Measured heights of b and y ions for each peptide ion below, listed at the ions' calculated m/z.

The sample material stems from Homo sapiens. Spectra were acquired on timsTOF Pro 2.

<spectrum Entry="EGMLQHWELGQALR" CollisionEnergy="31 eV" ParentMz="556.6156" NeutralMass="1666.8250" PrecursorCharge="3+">
<mz>288.203 359.240 487.299 544.320 555.296 619.325 657.404 675.867 696.313 741.388 769.898 786.447 882.393 972.526 1011.435 1109.585 1237.644</mz>
<intensity>35 54 41 100 43 5 56 52 44 32 48 76 13 42 11 21 12</intensity>
<assignment>"y2" "y3" "y4" "y5" "y9²⁺" "y10²⁺" "y6" "y11²⁺" "b6" "y12²⁺" "y13²⁺" "y7" "b7" "y8" "b8" "y9" "y10"</assignment>
</spectrum>

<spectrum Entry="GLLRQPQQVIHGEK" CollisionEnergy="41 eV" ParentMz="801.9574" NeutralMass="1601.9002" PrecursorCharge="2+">
<mz>333.177 470.236 568.357 665.409 793.468 938.505 1020.595 1035.558 1133.679</mz>
<intensity>100 36 45 39 44 32 42 22 34</intensity>
<assignment>"y3" "y4" "b5" "b6" "b7" "y8" "b9" "y9" "b10"</assignment>
</spectrum>

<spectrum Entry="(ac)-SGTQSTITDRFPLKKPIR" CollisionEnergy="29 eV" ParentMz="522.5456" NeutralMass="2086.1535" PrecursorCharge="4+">
<mz>257.179 377.769 385.256 426.295 513.351 545.262 577.880 635.393 641.446 685.917 742.459 754.530 792.983 836.499 851.583 900.528</mz>
<intensity>62 68 51 83 60 90 64 66 25 99 53 21 50 100 38 93</intensity>
<assignment>"y4²⁺" "y6²⁺" "y3" "y7²⁺" "y4" "b10²⁺" "y9²⁺" "y10²⁺" "y5" "y11²⁺" "y12²⁺" "y6" "y13²⁺" "y14²⁺" "y7" "y15²⁺"</assignment>
</spectrum>

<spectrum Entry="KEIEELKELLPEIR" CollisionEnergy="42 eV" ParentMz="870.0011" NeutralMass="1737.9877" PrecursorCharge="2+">
<mz>500.271 514.298 627.382 629.314 740.466 742.398 869.509 870.493 997.604 999.536 1112.620 1225.704 1451.799 1610.900</mz>
<intensity>24 36 34 41 14 24 19 100 13 17 8 30 40 22</intensity>
<assignment>"b4" "y4" "y5" "b5" "y6" "b6" "y7" "b7" "y8" "b8" "b9" "b10" "b12" "y13"</assignment>
</spectrum>

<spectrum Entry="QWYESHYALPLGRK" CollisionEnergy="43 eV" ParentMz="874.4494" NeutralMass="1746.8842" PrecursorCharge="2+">
<mz>570.372 917.557 1054.616 1178.526 1270.690</mz>
<intensity>84 65 52 100 75</intensity>
<assignment>"y5" "y8" "y9" "b9" "y11"</assignment>
</spectrum>

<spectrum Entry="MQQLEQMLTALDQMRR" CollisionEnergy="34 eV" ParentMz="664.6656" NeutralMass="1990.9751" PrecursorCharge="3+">
<mz>260.106 353.177 388.165 445.237 495.761 501.249 552.303 590.319 617.823 630.292 681.853 746.374 758.350 802.916 818.430 866.945 889.467 930.975 990.515 1362.698</mz>
<intensity>23 22 21 26 22 20 17 34 23 16 51 51 6 100 21 81 11 40 14 6</intensity>
<assignment>"b2" "y5²⁺" "b3" "y7²⁺" "y8²⁺" "b4" "y9²⁺" "y4" "y10²⁺" "b5" "y11²⁺" "y12²⁺" "b6" "y13²⁺" "y6" "y14²⁺" "y7" "y15²⁺" "y8" "y11"</assignment>
</spectrum>

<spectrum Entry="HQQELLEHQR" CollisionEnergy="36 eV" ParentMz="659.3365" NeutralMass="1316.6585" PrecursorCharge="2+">
<mz>303.178 440.236 523.226 795.447 1052.548 1180.607</mz>
<intensity>61 57 100 55 49 36</intensity>
<assignment>"y2" "y3" "b4" "y6" "y8" "y9"</assignment>
</spectrum>

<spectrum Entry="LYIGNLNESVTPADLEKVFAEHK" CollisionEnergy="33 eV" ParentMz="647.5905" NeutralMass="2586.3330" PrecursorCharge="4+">
<mz>277.155 413.214 494.267 561.303 608.322 631.320 674.387 692.367 742.891 788.430 792.425 835.941 858.483 900.462 929.483 957.484 987.526 1100.610 1215.637 1286.674 1383.727</mz>
<intensity>49 35 29 48 100 36 34 70 40 21 46 50 46 13 36 49 10 21 27 39 25</intensity>
<assignment>"b2" "y3" "y8²⁺" "b5" "y10²⁺" "y5" "b6" "y12²⁺" "y13²⁺" "b7" "y14²⁺" "y15²⁺" "y7" "y16²⁺" "b17²⁺" "y17²⁺" "y8" "y9" "y10" "y11" "y12"</assignment>
</spectrum>

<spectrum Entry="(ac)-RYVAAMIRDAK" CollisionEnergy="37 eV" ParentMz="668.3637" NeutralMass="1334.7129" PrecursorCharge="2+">
<mz>362.182 461.251 603.325 734.365 875.477 974.545</mz>
<intensity>42 45 66 52 100 68</intensity>
<assignment>"b2" "b3" "b5" "b6" "y8" "y9"</assignment>
</spectrum>

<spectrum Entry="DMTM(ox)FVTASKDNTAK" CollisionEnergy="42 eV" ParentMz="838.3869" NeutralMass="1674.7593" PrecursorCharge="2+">
<mz>348.122 495.158 548.267 642.226 676.362 741.295 834.432 842.342 935.479 1034.548 1181.616</mz>
<intensity>100 56 58 34 53 36 53 36 66 34 31</intensity>
<assignment>"b3" "b4" "y5" "b5" "y6" "b6" "y8" "b7" "y9" "y10" "y11"</assignment>
</spectrum>

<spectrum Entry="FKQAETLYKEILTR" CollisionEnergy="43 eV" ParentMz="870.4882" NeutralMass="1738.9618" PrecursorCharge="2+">
<mz>276.167 389.251 475.266 502.335 604.309 631.377 759.472 818.441 922.536 981.504 1035.620 1136.667 1238.642 1265.710 1336.747 1464.810 1565.857</mz>
<intensity>92 89 100 89 79 56 72 38 71 86 54 58 24 80 60 44 72</intensity>
<assignment>"y2" "y3" "b4" "y4" "b5" "y5" "y6" "b7" "y7" "b8" "y8" "y9" "b10" "y10" "y11" "y12" "b13"</assignment>
</spectrum>